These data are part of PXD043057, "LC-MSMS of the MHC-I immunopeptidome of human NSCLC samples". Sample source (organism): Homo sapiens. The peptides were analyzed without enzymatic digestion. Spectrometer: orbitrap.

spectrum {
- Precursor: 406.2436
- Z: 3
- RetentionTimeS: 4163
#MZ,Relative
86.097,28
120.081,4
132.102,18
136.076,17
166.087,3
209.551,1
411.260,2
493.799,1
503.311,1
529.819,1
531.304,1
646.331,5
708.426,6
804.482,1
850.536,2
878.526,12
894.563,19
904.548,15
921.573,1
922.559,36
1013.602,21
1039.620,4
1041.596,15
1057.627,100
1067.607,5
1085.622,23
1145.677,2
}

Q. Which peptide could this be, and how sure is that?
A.
* APRNLRLTYL (confidence 0.99)

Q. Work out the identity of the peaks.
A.
  132.102 y1 +L
  1145.677 y9
  708.426 b6
  411.260 b7++ +L
  922.559 b8 +T
  1085.622 b9 +Y
  804.482 b7-NH3
  904.548 b8-H2O
  1067.607 b9-H2O
  894.563 a8
  1057.627 a9
  86.097 immonium L/I
  136.076 immonium Y

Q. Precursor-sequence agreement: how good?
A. The deviation from the calculated m/z of 406.2435 is +0.1 ppm.

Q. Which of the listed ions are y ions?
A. y1 and y9.

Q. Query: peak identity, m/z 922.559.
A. It is b8 at m/z 922.559: the first 8 residues (APRNLRLT), charge 1+.

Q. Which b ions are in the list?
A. b6, b7, b8 and b9.